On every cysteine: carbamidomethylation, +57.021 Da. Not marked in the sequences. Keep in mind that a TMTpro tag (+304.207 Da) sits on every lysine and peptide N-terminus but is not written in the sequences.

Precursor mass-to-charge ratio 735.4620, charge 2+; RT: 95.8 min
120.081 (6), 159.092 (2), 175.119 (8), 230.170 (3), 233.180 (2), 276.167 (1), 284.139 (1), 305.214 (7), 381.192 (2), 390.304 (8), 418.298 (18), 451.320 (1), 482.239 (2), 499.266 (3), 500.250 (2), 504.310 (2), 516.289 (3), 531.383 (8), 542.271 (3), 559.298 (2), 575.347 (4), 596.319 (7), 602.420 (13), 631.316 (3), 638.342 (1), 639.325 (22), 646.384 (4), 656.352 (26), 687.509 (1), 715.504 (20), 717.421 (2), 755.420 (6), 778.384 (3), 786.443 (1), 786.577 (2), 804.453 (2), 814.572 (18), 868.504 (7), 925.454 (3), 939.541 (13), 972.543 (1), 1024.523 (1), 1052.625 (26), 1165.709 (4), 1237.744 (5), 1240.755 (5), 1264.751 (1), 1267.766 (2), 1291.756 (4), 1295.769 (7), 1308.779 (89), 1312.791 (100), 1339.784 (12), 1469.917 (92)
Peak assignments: 175.119 [y1] | 276.167 [y2] | 559.298 [y4] | 656.352 [y5] | 755.420 [y6] | 868.504 [y7] | 939.541 [y8] | 1052.625 [y9] | 418.298 [b1] | 531.383 [b2] | 602.420 [b3] | 715.504 [b4] | 814.572 [b5] | 542.271 [y4-NH3] | 638.342 [y5-H2O] | 639.325 [y5-NH3] | 390.304 [a1] | 687.509 [a4] | 786.577 [a5] | 1469.917 [prec] | 381.192 [int(PPW)] | 482.239 [int(PPWT)] | 159.092 [immonium W] | 305.214 [intact tag]
Potential peptides:
- ILALVPPWTR 0.99
Calculated monoisotopic mass: 1468.9091 Da; Precursor mass error: +0.3 ppm; Cleavages seen: 8 of 9; Order not shown by the fragments: P7-W8

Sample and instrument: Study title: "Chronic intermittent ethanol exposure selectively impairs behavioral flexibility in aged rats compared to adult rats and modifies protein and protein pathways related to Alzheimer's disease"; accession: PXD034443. The sample analysed here came from Rattus norvegicus. Experimental condition: material: hippocampus; time: aged (70 weeks old at start); tmt mix: ethanol gavage and water gavage rats; fraction: 9. Protease for the digest: trypsin. Note that the instrument was Q Exactive HF.